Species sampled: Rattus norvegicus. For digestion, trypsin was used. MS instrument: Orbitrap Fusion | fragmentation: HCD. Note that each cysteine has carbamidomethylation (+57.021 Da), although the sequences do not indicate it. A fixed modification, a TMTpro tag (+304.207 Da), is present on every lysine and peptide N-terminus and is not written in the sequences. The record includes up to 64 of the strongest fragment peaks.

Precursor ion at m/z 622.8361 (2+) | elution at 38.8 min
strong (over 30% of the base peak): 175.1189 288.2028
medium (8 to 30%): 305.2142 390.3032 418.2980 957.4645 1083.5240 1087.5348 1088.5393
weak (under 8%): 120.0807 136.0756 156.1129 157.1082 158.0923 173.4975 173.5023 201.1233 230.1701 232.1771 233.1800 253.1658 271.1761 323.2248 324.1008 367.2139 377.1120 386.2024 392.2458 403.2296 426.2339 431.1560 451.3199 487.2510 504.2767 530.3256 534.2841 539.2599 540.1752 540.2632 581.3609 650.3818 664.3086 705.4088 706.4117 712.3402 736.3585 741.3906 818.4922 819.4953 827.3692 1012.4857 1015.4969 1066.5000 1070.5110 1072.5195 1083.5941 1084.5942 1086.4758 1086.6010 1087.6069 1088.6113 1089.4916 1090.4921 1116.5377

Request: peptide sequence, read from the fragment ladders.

The precursor at m/z 622.8361, charge 2+, has a neutral mass of 1243.658 Da.

Beginning at water plus a proton (19.018), read the y ions from the C-terminus:
y1 175.1189: +156.1011 = R
y2 288.2028: +113.0839 = L/I
y3 403.2296: +115.0268 = D
y4 504.2767: +101.0471 = T
y5 664.3086: +160.0319 = C(+57.02)
y6 827.3692: +163.0606 = Y
Difference between MH+ and the last y ion: 417.30 = L/I with the terminal +304.21

b ladder from the N-terminus, baseline proton = 1.007:
b1 418.2980: +417.2907 = L/I with the terminal +304.21
b2 581.3609: +163.0629 = Y
b3 741.3906: +160.0297 = C(+57.02)
b5 957.4645: +216.0739 = possibly D + T, or E + S (order not shown)
What is left from the last b ion to MH+ less water: 269.19 = possibly L/I + R (order not shown)

Spectrum assigned to IYCTDLR (calc. 1243.656 Da). The mass differences alone cannot distinguish L from I.

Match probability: 99%
Assignments: y1+ 175.1189, y2+ 288.2028, y3+ 403.2296, y4+ 504.2767, y5+ 664.3086, y6+ 827.3692, b1+ 418.2980, b2+ 581.3609, b3+ 741.3906, b5+ 957.4645, y1-H2O+ 157.1082, y1-NH3+ 158.0923, y2-NH3+ 271.1761, y3-NH3+ 386.2024, y4-NH3+ 487.2510, a1+ 390.3032, internal YC 324.1008, internal CTD 377.1120, internal YCTD 540.1752, Imm-Y 136.0756, tag ion 305.2142